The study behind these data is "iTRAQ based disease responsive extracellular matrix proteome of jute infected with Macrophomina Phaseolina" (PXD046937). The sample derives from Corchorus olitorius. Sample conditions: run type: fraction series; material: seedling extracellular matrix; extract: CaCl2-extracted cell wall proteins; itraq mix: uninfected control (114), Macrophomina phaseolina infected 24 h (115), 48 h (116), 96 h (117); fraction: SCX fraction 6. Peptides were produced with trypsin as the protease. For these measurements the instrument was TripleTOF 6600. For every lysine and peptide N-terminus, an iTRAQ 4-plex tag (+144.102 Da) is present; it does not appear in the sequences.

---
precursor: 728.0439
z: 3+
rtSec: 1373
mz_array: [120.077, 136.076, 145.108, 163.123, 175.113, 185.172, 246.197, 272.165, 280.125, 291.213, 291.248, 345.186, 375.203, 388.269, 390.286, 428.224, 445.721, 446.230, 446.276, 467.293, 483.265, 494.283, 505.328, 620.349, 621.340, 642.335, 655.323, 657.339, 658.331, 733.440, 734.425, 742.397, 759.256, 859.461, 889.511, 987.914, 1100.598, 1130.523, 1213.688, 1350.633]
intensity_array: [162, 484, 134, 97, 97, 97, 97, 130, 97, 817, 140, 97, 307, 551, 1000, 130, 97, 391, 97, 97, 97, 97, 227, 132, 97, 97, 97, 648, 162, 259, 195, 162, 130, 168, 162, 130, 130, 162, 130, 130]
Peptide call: TEAPNLSTDGYGVIDDVK
Confidence: secure
PTMs: only the fixed ones
Molecular formula: C89[13C]6H152N22[15N]2O34
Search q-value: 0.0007
Observed mass: 2181.110 Da
Order taken from the database: T1-E2, P4-N5, L6-G10
Fragment assignments: 291.213 [y1]; 390.286 [y2]; 505.328 [y3]; 620.349 [y4]; 733.440 [y5]; 889.511 [y7]; 375.203 [b2]; 446.230 [b3]; 657.339 [b5]; 1130.523 [b10]; 1350.633 [b12]; 428.224 [b3-H2O]; 136.076 [Y immonium]; 145.108 [cleaved tag]; 658.331 [b5 M+1]